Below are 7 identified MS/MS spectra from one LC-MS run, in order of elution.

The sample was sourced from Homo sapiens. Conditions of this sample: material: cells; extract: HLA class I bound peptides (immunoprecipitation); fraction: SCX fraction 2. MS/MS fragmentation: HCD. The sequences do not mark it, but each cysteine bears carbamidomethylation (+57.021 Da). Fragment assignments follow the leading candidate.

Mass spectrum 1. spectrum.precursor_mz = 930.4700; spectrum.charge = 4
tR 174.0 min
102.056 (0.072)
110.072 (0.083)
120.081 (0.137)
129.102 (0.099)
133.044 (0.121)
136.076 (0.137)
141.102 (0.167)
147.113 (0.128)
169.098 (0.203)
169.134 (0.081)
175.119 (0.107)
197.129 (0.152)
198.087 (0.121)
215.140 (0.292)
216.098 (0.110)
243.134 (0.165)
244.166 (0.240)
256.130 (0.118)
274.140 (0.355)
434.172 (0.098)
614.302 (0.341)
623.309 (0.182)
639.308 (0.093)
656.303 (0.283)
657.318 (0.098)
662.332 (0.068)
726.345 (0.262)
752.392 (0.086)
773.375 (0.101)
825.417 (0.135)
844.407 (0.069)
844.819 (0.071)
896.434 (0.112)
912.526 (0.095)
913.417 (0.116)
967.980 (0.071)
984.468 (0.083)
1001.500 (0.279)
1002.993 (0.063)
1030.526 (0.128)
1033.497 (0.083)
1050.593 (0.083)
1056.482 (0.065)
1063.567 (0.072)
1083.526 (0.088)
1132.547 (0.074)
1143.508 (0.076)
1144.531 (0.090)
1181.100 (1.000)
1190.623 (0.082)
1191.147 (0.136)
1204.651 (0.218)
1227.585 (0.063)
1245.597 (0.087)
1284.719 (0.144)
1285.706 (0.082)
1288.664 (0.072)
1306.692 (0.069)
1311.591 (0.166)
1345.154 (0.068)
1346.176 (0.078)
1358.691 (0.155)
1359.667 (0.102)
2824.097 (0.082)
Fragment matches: y1+ = 175.119 | y5+ = 639.308 | y6+ = 726.345 | y7+ = 825.417 | y8+ = 896.434 | y9+ = 1056.482 | y10+ = 1143.508 | y12+ = 1311.591 | y12++ = 656.303 | y19++ = 1033.497 | y22++ = 1181.100 | b7+ = 773.375 | b8+ = 844.407 | b10+ = 1030.526 | b12+ = 1245.597 | b12++ = 623.309 | b13+ = 1358.691 | b23++ = 1204.651 | b25++ = 1288.664 | b12-H2O+ = 1227.585 | b12-H2O++ = 614.302 | a1+ = 102.056 | internal PA-CO = 141.102 | internal PA = 169.098 | internal PV-CO = 169.134 | internal PV = 197.129 | internal NT-H2O = 198.087 | internal TL = 215.140 | internal NT = 216.098 | internal PAS = 256.130 | imm. C(cam) = 133.044 | imm. Y = 136.076
Match: ERTLSADASVNTLPVVVSREPSVPASCAVSATYER (fairly high, 90%)

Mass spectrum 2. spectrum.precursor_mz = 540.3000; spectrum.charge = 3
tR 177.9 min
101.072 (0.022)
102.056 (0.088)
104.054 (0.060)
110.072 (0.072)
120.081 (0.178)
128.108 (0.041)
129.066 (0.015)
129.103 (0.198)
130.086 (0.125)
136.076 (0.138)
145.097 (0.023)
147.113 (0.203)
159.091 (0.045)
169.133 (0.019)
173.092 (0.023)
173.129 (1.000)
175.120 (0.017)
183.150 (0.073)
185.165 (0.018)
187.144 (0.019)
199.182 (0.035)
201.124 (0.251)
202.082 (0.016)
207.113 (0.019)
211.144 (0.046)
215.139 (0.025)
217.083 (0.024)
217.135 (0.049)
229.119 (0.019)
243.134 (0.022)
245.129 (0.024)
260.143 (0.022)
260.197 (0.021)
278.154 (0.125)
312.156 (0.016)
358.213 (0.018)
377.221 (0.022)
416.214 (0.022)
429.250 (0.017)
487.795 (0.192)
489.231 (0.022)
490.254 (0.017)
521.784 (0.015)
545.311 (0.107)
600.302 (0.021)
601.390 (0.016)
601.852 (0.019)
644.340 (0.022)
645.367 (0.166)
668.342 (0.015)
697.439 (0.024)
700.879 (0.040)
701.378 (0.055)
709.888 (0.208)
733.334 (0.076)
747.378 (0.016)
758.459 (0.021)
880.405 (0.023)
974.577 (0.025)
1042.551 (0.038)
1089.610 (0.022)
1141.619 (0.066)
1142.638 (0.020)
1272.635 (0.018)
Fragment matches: y1+ = 147.113 | y2+ = 278.154 | y3+ = 377.221 | y8+ = 974.577 | y8++ = 487.795 | y9+ = 1089.610 | y9++ = 545.311 | y10++ = 601.852 | y11++ = 645.367 | y12++ = 709.888 | b2+ = 201.124 | y1-H2O+ = 129.103 | y1-NH3+ = 130.086 | y2-H2O+ = 260.143 | y12-H2O++ = 700.879 | y12-NH3++ = 701.378 | b3-H2O+ = 312.156 | a2+ = 173.129 | internal LE-CO = 215.139 | internal ES = 217.083 | internal IN(deam) = 229.119 | internal LE = 243.134 | imm. Q = 101.072 | imm. E = 102.056 | imm. M = 104.054
Match: SLESIN(deam)SRLQLVMK (high, 98%)

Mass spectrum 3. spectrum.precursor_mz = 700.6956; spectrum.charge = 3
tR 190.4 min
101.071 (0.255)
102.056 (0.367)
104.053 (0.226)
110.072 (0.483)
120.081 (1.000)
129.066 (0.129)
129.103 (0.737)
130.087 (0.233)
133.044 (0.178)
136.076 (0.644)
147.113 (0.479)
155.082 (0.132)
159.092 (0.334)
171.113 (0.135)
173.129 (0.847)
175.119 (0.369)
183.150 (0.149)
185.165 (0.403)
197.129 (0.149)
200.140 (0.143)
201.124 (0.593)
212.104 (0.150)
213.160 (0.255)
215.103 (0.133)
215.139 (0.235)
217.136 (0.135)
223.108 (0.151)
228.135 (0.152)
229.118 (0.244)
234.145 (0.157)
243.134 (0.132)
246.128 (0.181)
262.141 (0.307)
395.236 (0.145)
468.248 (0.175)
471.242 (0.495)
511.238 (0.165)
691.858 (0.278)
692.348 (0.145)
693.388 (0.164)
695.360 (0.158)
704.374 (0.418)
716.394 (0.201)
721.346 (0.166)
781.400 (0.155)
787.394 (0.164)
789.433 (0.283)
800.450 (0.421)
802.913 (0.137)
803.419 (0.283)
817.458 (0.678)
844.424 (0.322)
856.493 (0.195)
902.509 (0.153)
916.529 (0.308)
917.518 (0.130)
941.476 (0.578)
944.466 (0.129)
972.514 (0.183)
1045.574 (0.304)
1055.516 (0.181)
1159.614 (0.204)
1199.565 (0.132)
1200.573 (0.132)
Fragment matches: y1+ = 147.113 | y2+ = 234.145 | y4+ = 468.248 | y7+ = 787.394 | y8+ = 844.424 | y9+ = 941.476 | y9++ = 471.242 | y10+ = 1055.516 | b6+ = 704.374 | b7+ = 817.458 | b8+ = 916.529 | b9+ = 1045.574 | b10+ = 1159.614 | y1-H2O+ = 129.103 | y1-NH3+ = 130.087 | internal PGG = 212.104 | imm. E = 102.056 | imm. Y = 136.076
Match: N(deam)GRLVYLVENPGGYVAYSK (high, 99%)

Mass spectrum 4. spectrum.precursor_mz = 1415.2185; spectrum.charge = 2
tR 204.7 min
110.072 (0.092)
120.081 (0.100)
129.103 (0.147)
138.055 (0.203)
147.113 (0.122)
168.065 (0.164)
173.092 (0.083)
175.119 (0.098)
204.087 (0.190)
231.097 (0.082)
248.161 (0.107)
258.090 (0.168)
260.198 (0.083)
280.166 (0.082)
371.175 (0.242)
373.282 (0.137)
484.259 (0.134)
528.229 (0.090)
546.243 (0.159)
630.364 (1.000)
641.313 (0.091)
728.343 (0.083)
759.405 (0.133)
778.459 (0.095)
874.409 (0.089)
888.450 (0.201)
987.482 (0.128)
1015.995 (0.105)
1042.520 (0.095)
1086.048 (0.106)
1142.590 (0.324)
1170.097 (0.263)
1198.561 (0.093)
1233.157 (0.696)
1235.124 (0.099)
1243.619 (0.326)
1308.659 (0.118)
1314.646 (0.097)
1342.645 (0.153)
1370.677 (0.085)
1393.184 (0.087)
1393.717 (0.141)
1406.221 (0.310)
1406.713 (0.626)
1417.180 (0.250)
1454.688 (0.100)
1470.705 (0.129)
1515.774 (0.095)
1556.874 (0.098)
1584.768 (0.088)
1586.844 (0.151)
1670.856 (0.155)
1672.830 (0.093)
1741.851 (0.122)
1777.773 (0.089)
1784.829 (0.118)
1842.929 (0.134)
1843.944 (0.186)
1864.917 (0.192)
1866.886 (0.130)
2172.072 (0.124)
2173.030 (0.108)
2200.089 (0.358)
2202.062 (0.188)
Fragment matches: y1+ = 147.113 | y2+ = 260.198 | y3+ = 373.282 | y5+ = 630.364 | y6+ = 759.405 | y7+ = 888.450 | y11+ = 1243.619 | y12+ = 1314.646 | y15+ = 1670.856 | y17+ = 1842.929 | y20++ = 1086.048 | y21++ = 1142.590 | b5+ = 546.243 | b8+ = 874.409 | b9+ = 987.482 | b14+ = 1515.774 | b15+ = 1586.844 | b21+ = 2200.089 | y1-H2O+ = 129.103 | y23-NH3++ = 1235.124 | b5-H2O+ = 528.229 | b6-H2O+ = 641.313 | b7-H2O+ = 728.343 | a21+ = 2172.072 | prec-H2O++ = 1406.221 | prec-NH3++ = 1406.713 | internal TA = 173.092 | internal TE = 231.097 | internal PC = 258.090 | internal PCL = 371.175 | internal PCLL = 484.259 | y17+ M+1 = 1843.944
Match: ITESDLSQLTASIRAPSGNEEPCLLK (high, 99%)

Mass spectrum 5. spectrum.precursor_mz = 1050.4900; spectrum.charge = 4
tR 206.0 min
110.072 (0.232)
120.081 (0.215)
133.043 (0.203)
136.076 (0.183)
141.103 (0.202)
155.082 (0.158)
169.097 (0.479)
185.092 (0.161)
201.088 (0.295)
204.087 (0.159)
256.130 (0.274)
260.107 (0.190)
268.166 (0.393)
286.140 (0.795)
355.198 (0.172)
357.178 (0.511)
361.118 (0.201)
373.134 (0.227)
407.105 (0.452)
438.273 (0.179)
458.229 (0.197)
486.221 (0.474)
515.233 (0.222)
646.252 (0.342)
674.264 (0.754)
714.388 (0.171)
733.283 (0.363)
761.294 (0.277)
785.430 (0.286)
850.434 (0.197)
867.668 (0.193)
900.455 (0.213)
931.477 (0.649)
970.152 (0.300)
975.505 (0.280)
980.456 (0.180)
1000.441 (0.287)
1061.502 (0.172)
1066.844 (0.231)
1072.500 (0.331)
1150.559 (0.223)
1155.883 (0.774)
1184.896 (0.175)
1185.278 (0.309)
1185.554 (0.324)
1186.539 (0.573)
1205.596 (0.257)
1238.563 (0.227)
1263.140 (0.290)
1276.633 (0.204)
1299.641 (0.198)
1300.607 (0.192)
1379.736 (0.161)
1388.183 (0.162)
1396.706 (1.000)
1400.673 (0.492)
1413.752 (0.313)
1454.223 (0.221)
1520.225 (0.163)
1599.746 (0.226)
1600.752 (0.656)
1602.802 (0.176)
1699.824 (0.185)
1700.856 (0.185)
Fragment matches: y6+ = 714.388 | y7+ = 785.430 | y8+ = 900.455 | y10+ = 1072.500 | y11+ = 1186.539 | y12+ = 1299.641 | y13+ = 1400.673 | y16++ = 850.434 | y18++ = 975.505 | y23++ = 1263.140 | y26++ = 1396.706 | y26+++ = 931.477 | y27++ = 1454.223 | y29++ = 1599.746 | y29+++ = 1066.844 | y32+++ = 1155.883 | y33+++ = 1184.896 | b3+ = 286.140 | b4+ = 357.178 | b5+ = 486.221 | b6+ = 646.252 | b7+ = 733.283 | b10+ = 1000.441 | y26-NH3++ = 1388.183 | internal PA-CO = 141.103 | internal PG = 155.082 | internal PA = 169.097 | internal SP = 185.092 | internal AE = 201.088 | internal SPA = 256.130 | internal VC = 260.107 | internal PAV = 268.166 | internal SPAV = 355.198 | internal AEC = 361.118 | internal CMD = 407.105 | internal PAVCMD = 674.264 | imm. H = 110.072 | imm. C(cam) = 133.043
Match: GDIAECSPAVCMDPGLSNCTIHIVTVTINGDDAENARPK picked at isotope +1 (fairly high, 90%)

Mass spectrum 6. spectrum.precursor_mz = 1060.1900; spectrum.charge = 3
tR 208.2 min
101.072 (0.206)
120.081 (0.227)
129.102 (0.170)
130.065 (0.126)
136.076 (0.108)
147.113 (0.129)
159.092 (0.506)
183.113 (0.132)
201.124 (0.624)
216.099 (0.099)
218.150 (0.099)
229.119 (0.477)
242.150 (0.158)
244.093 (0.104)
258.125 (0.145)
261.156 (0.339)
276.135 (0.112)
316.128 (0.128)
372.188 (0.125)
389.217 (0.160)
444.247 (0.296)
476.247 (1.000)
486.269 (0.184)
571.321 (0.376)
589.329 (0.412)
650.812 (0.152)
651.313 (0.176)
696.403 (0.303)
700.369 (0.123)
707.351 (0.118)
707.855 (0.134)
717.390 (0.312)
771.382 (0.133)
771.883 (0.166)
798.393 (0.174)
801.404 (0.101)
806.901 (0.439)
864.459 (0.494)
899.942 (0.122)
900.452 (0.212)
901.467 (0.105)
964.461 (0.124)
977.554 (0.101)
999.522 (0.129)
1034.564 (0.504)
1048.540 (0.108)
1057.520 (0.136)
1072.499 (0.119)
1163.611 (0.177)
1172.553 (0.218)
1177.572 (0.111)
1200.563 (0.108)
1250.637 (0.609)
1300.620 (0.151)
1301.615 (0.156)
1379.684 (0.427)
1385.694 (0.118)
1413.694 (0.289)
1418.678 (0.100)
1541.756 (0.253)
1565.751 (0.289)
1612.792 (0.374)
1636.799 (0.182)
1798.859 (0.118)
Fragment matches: y1+ = 147.113 | y2+ = 261.156 | y3+ = 389.217 | y4+ = 476.247 | y5+ = 589.329 | y6+ = 717.390 | y7+ = 864.459 | y9+ = 1034.564 | y10+ = 1163.611 | y11+ = 1250.637 | y12+ = 1379.684 | y13+ = 1565.751 | y14+ = 1636.799 | y25++ = 1418.678 | b2+ = 229.119 | b10+ = 1057.520 | b11+ = 1172.553 | b12+ = 1300.620 | b12++ = 650.812 | b13+ = 1413.694 | b13++ = 707.351 | b14+ = 1541.756 | b14++ = 771.382 | b15+ = 1612.792 | b15++ = 806.901 | b16+ = 1798.859 | b16++ = 899.942 | b17++ = 964.461 | b19++ = 1072.499 | y1-H2O+ = 129.102 | y3-NH3+ = 372.188 | y5-H2O+ = 571.321 | y6-NH3+ = 700.369 | b15-NH3++ = 798.393 | a2+ = 201.124 | a13+ = 1385.694 | internal SQ = 216.099 | internal QL = 242.150 | internal DQ = 244.093 | internal AW = 258.125 | internal FQ = 276.135 | internal WE = 316.128 | imm. Q = 101.072 | imm. F = 120.081 | imm. W = 159.092 | b12++ M+1 = 651.313 | b13++ M+1 = 707.855 | b14++ M+1 = 771.883 | b16++ M+1 = 900.452 | b12+ M+1 = 1301.615
Match: EVLGSATRDQDQLQAWESEGLFQISQNK picked at isotope +1 (fairly high, 90%)

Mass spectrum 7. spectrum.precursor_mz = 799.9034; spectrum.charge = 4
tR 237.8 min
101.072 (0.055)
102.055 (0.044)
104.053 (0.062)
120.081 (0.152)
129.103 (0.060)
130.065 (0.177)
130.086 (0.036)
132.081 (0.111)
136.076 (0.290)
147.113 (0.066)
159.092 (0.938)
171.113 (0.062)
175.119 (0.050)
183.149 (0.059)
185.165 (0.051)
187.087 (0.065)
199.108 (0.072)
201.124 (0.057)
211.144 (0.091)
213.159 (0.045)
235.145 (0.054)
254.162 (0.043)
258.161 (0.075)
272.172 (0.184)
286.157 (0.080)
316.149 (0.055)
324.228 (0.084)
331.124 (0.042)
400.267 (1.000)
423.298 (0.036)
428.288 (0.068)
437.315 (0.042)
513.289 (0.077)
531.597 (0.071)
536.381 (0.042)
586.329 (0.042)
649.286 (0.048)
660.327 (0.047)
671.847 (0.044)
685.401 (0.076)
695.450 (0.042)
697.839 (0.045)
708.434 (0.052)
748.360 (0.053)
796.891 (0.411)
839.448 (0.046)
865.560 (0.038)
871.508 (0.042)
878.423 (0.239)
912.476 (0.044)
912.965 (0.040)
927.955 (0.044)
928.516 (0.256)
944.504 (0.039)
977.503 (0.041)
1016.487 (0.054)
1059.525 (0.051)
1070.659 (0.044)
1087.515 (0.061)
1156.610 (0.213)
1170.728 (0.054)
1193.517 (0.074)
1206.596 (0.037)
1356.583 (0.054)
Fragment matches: y1+ = 147.113 | y3+ = 400.267 | y5+ = 586.329 | y6+ = 685.401 | y8+ = 944.504 | y9+ = 1059.525 | y10+ = 1206.596 | y12++ = 697.839 | y13++ = 748.360 | y14++ = 796.891 | y14+++ = 531.597 | y15++ = 878.423 | y16++ = 927.955 | b2+ = 211.144 | b3+ = 324.228 | b4+ = 437.315 | b5+ = 536.381 | b7+ = 708.434 | b9+ = 928.516 | b11+ = 1156.610 | y1-H2O+ = 129.103 | y1-NH3+ = 130.086 | a2+ = 183.149 | internal VA = 171.113 | internal IV-CO = 185.165 | internal PT = 199.108 | internal IV = 213.159 | internal PR = 254.162 | internal WV-CO = 258.161 | internal WV = 286.157 | internal PIIV = 423.298 | internal PTSTFD = 649.286 | imm. M = 104.053 | imm. F = 120.081 | imm. Y = 136.076 | imm. W = 159.092
Match: IPIIVGDYGPMWVYPTSTFDCVVADPRK (high, 98%)